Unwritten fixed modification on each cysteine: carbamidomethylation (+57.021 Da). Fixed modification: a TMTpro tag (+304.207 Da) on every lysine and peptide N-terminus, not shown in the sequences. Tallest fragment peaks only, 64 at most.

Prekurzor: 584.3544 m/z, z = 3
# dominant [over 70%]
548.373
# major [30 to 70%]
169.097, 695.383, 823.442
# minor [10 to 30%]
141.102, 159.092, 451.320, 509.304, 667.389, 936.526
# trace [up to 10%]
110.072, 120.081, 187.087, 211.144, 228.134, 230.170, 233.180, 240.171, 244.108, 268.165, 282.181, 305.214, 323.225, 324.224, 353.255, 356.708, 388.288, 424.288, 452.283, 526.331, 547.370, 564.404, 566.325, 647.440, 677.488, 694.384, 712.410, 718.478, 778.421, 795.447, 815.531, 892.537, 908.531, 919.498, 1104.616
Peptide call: FGWQLPAVPK, probability 0.99
PTMs: only the fixed ones; Theoretical neutral mass: 1750.0427 Da; Error: -0.8 ppm; Cleavages seen: 9 of 9; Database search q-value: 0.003; Protein: MICOS complex subunit MIC13 (CUNH19orf70, A0A9F2R9T9); Position in protein: 59-68; Peptide ends: one end was not made by the enzyme
Marked peaks:
y1: 451.320
y2: 548.373
y3: 647.440
y3 2+: 324.224
y4: 718.478
y5: 815.531
b1: 452.283
b2: 509.304
b3: 695.383
b4: 823.442
b5: 936.526
b7: 1104.616
b5-NH3: 919.498
a1: 424.288
a3: 667.389
a4: 795.447
a5: 908.531
internal-PA-CO: 141.102
internal-PA: 169.097
internal-LP: 211.144
internal-GW: 244.108
internal-PAV: 268.165
internal-LPA: 282.181
F immonium: 120.081
W immonium: 159.092
cleaved tag: 305.214

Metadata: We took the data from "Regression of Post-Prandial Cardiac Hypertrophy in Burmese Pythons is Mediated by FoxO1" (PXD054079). The sample was taken from Python bivittatus. Recorded for this sample: material: heart ventricle tissue; mixed: pooled feeding timepoints (TMT multiplex). The sample was digested using trypsin. The mass spectrometer used for acquisition was Q Exactive HF-X. Charge deconvolution was applied to those fragments whose charge was readable.